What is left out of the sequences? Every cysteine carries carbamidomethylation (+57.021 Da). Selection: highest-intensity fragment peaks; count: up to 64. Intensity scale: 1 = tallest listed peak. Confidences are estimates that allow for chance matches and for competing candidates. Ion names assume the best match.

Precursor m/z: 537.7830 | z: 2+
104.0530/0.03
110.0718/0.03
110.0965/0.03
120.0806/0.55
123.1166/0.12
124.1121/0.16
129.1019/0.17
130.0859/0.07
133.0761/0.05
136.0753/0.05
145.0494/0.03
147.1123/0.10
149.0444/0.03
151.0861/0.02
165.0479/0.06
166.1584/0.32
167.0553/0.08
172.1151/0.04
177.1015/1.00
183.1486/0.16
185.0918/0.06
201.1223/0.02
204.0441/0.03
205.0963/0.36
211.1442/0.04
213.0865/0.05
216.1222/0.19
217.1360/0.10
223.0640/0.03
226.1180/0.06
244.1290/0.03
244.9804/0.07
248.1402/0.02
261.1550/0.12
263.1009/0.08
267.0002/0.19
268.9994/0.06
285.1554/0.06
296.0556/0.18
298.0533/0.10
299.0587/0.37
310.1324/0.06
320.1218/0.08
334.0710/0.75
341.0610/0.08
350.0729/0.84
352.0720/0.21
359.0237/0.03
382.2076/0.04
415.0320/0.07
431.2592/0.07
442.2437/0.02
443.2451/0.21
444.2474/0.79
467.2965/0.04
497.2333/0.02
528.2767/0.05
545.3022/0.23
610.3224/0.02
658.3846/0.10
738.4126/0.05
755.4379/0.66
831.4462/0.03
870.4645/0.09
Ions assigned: 177.1015 a(2), 755.4379 y(7), 120.0806 immonium F, 205.0963 b(2), 545.3022 y(5), 129.1019 y(1)-H2O, 261.1550 y(2), 658.3846 y(6), 147.1123 y(1), 870.4645 y(8), 320.1218 b(3), 431.2592 y(4), 130.0859 y(1)-NH3, 285.1554 int. ING, 528.2767 y(5)-NH3, 738.4126 y(7)-NH3, 382.2076 int. PING, 244.1290 y(2)-NH3
What it could be: {"GFDPINGLNK": 0.99}
Modified residues: none
Elemental formula: C48H75N13O15
Intensity explained: 39%
Cleavages seen: 7 of 9
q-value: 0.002
Precursor neutral mass: 1073.551 Da
Termini: one end was not made by the enzyme
Order taken from the database: G1-F2, G7-L8

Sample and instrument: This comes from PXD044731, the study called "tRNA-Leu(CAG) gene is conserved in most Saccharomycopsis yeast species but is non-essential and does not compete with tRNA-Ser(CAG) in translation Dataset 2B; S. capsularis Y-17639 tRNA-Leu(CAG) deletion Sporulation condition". The biological source of the sample is Saccharomycopsis capsularis. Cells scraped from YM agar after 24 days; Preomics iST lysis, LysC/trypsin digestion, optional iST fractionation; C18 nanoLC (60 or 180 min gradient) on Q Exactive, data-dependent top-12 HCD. Experimental condition: strain: NRRL Y-17639; genotype: tRNA-Leu(CAG) deletion; material: cells; treatment: sporulation condition; medium: YM agar; time: 24 days at 25 °C. The peptides come from proteins digested with trypsin. Tandem mass spectra were obtained on Q Exactive. Charge deconvolution was applied to those fragments whose charge was readable.